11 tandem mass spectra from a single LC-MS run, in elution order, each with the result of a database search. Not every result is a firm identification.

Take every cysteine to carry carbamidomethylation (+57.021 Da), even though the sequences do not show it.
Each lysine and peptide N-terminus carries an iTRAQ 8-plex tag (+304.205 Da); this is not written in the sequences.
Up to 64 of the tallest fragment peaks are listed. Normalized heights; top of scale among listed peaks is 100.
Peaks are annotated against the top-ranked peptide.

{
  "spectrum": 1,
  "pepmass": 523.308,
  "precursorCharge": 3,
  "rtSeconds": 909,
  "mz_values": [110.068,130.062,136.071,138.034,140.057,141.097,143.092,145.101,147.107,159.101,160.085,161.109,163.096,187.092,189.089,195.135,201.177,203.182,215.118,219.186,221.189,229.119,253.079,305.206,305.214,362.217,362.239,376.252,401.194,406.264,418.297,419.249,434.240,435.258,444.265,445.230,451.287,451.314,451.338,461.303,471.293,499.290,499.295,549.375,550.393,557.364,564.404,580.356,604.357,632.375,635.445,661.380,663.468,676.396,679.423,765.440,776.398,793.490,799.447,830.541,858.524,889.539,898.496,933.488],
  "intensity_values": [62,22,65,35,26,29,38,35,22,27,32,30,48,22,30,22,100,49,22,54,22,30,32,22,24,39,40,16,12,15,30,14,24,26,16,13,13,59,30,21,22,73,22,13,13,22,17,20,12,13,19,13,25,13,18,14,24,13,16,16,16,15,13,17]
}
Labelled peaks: [(451.314, "y1"), (564.404, "y2"), (679.423, "y3"), (418.297, "b1"), (604.357, "b3"), (661.380, "b4")]
Candidates, best first:
- LADGNNDIK - 80%
- anything else - 20%

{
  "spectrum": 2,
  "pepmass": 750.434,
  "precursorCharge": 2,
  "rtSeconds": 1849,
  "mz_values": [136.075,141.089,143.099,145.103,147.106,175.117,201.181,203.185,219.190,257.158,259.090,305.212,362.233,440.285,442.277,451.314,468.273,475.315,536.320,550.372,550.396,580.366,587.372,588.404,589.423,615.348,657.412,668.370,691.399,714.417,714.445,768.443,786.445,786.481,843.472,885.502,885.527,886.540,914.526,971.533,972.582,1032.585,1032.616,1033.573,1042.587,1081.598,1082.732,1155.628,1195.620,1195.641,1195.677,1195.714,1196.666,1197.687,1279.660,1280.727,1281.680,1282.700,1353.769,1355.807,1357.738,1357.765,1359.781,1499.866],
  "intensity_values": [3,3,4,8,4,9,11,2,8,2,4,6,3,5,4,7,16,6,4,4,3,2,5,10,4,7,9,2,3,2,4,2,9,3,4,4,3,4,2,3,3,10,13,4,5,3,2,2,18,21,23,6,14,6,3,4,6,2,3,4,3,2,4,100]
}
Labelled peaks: no ion series assigned
Candidates, best first: unidentified

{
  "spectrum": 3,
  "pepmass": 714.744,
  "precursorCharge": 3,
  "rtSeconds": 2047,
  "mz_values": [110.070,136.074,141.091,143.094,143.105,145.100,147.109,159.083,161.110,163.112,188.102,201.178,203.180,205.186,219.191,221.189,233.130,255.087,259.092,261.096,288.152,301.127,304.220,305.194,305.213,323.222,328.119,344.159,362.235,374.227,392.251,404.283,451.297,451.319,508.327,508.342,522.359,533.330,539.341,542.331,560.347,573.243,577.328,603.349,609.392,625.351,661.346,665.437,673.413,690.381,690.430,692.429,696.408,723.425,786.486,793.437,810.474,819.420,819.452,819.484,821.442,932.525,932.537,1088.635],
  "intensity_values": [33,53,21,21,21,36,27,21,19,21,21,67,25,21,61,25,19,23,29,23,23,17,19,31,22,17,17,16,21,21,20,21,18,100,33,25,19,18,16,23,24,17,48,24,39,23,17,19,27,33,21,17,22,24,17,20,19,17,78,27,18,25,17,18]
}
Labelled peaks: [(451.319, "y1"), (508.342, "y2"), (609.392, "y3"), (305.194, "y3^2"), (723.425, "y4"), (810.474, "y5"), (392.251, "b1"), (577.328, "b3"), (819.452, "b5"), (932.537, "b6"), (793.437, "y5-NH3"), (305.213, "whole tag")]
Candidates, best first:
- SANIEISSLLSNTGK - 95%
Share of listed intensity explained: 26%

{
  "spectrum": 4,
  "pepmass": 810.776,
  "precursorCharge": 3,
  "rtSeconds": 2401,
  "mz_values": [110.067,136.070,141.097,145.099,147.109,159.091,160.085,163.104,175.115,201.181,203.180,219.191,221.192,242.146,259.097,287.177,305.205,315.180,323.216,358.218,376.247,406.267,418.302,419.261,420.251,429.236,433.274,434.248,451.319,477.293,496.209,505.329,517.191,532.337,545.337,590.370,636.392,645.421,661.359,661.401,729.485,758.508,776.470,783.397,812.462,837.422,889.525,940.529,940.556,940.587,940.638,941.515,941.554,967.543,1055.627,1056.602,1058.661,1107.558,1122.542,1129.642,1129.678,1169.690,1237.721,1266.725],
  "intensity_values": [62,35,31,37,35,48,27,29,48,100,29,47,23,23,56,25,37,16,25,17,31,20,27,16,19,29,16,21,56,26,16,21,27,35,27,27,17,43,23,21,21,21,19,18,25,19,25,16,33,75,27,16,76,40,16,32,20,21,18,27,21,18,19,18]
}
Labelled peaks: no ion series assigned
Candidates, best first: unknown

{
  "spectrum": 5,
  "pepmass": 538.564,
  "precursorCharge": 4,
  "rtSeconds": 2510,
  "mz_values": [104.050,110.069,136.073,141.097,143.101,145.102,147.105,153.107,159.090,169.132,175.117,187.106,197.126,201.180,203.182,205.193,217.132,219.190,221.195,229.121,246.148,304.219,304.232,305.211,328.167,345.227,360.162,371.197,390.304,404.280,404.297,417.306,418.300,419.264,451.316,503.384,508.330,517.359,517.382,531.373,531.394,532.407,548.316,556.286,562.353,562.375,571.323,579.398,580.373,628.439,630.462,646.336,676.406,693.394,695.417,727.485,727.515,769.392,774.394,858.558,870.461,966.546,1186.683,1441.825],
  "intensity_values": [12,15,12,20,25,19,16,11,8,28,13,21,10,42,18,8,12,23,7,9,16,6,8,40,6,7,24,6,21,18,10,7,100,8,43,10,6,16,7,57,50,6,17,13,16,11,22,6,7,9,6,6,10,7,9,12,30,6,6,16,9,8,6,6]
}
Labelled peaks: no ion series assigned
Candidates, best first: unassigned

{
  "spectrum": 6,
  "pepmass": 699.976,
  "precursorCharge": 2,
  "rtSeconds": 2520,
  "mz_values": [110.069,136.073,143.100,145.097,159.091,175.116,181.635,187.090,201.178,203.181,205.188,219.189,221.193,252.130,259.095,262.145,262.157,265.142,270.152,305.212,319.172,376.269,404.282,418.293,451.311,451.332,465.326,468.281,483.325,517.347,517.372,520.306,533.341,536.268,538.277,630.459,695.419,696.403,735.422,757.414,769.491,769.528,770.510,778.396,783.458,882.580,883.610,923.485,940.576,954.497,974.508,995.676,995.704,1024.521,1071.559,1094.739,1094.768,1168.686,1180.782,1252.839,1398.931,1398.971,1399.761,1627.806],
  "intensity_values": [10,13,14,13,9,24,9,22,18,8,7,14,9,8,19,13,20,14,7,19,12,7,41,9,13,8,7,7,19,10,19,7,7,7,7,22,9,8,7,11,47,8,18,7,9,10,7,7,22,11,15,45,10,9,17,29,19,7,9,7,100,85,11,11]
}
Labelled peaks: [(175.116, "y1"), (769.491, "y7"), (882.580, "y8"), (995.676, "y9"), (404.282, "b1"), (517.372, "b2"), (630.459, "b3"), (483.325, "y4-NH3"), (1398.931, "p"), (305.212, "whole tag")]
Candidates, best first:
- VLIPATVILR - 45%
- anything else - 55%

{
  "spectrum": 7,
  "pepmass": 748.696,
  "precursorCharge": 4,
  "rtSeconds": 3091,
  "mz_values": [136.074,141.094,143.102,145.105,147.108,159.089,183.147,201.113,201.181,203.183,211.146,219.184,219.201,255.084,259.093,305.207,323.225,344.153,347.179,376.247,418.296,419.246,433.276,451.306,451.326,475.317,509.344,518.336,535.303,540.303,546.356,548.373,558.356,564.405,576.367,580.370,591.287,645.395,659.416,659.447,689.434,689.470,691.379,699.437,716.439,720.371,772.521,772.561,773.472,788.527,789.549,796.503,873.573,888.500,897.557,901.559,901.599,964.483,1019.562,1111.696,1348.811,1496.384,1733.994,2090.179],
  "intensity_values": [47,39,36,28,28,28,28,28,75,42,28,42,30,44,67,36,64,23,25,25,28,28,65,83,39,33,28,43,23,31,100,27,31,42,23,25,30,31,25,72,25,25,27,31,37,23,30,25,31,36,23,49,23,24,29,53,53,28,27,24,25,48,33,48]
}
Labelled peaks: [(451.326, "y1"), (645.395, "y3"), (716.439, "y4"), (1733.994, "y10"), (433.276, "b1"), (546.356, "b2"), (659.447, "b3"), (772.521, "b4"), (901.559, "b5"), (1111.696, "b7"), (873.573, "a5"), (159.089, "immonium W")]
Candidates, best first:
- QILIEPIFAKWIQSAHGK - 95%
Share of listed intensity explained: 23% | Taxon: Arachis hypogaea

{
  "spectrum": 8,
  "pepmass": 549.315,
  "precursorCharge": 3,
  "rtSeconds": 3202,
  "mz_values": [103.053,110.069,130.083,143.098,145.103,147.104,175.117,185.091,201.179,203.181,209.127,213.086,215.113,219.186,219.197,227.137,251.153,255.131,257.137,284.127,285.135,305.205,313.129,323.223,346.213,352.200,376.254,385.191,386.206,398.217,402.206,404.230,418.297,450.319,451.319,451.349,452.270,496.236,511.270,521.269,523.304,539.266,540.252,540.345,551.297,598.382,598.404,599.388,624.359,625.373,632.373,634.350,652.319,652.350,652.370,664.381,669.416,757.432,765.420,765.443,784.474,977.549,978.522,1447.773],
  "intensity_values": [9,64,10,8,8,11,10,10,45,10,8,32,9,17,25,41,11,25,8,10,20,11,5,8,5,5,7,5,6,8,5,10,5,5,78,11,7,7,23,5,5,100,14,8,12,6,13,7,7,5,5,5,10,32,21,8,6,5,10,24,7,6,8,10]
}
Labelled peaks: [(451.319, "y1"), (598.382, "y2"), (784.474, "y3"), (418.297, "b1"), (765.420, "b4")]
Candidates, best first:
- IMESPWFK - 70%
- anything else - 30%

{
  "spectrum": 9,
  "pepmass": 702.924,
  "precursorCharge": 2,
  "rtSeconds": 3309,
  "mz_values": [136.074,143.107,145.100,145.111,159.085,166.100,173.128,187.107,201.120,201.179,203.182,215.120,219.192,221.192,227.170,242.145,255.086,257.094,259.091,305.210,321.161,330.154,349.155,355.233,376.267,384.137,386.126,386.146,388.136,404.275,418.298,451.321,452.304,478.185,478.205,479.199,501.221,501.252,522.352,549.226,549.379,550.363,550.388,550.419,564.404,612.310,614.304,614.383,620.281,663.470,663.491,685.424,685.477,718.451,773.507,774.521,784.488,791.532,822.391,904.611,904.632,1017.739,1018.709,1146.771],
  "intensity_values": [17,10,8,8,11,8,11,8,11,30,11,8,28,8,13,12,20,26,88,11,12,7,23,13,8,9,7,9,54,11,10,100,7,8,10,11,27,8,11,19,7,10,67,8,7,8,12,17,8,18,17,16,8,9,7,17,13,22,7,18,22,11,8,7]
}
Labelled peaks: no ion series assigned
Candidates, best first: no reliable match

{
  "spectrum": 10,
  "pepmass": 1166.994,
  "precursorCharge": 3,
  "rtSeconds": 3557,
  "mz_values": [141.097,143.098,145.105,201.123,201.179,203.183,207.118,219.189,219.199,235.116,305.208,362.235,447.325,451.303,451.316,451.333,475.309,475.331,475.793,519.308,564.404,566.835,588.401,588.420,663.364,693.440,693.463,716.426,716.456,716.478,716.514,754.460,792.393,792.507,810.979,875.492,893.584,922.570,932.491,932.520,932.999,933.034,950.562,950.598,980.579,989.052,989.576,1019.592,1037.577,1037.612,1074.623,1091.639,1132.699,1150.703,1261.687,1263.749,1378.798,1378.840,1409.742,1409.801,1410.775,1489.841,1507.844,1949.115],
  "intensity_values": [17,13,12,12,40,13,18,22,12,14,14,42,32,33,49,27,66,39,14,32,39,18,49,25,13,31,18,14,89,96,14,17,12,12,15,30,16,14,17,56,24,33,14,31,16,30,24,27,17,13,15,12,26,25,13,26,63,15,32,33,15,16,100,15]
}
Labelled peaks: [(451.316, "y1"), (564.404, "y2"), (693.440, "y3"), (792.507, "y4"), (980.579, "y6"), (1409.742, "y10"), (362.235, "b1"), (475.309, "b2"), (588.401, "b3"), (716.456, "b4"), (950.562, "b6"), (475.793, "b6^2"), (1037.612, "b7"), (519.308, "b7^2"), (1150.703, "b8"), (1263.749, "b9"), (1378.798, "b10"), (1507.844, "b11"), (810.979, "b12^2"), (875.492, "b13^2"), (932.520, "b14^2"), (989.052, "b15^2"), (1091.639, "y7-NH3"), (1019.592, "b7-H2O"), (1132.699, "b8-H2O"), (566.835, "b8-H2O^2"), (1489.841, "b11-H2O"), (447.325, "a2"), (201.123, "int. SL")]
Candidates, best first:
- GILQPHSLIDELENILGEDQSTVELK - 99%
Share of listed intensity explained: 56%

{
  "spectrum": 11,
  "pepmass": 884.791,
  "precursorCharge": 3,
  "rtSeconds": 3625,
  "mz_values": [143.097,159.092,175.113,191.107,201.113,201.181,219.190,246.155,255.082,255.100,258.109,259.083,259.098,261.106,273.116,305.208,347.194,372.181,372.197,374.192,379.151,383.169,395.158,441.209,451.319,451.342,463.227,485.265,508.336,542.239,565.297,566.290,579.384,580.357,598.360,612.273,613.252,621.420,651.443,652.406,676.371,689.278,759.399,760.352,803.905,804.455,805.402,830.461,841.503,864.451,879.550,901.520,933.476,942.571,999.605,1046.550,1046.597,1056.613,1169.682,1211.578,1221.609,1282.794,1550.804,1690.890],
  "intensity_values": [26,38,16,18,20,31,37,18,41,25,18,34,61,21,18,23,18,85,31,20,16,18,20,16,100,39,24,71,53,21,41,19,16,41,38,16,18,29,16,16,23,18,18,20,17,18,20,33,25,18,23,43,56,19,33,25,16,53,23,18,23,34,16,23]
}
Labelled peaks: [(246.155, "y2"), (676.371, "y6"), (805.402, "y7"), (933.476, "y8"), (1046.550, "y9"), (565.297, "b2"), (864.451, "b5"), (1221.609, "b8")]
Candidates, best first:
- EMPTTIEDLSNAIQETISEAR - 90%
Share of listed intensity explained: 12% | Taxon: Arachis hypogaea

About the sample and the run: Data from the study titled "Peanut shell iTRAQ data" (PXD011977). The material is from Arachis hypogaea. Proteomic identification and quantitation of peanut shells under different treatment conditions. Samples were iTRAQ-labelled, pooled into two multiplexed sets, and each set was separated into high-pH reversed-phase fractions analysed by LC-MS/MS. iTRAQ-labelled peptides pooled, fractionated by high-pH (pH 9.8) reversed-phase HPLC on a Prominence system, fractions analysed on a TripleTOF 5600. Recorded for this sample: run type: fraction series; material: shell; extract: high-pH reversed-phase peptide fraction; itraq channels: mixed treatment conditions. Protein digestion was performed with trypsin. Measurements were performed with TripleTOF 5600 as the instrument.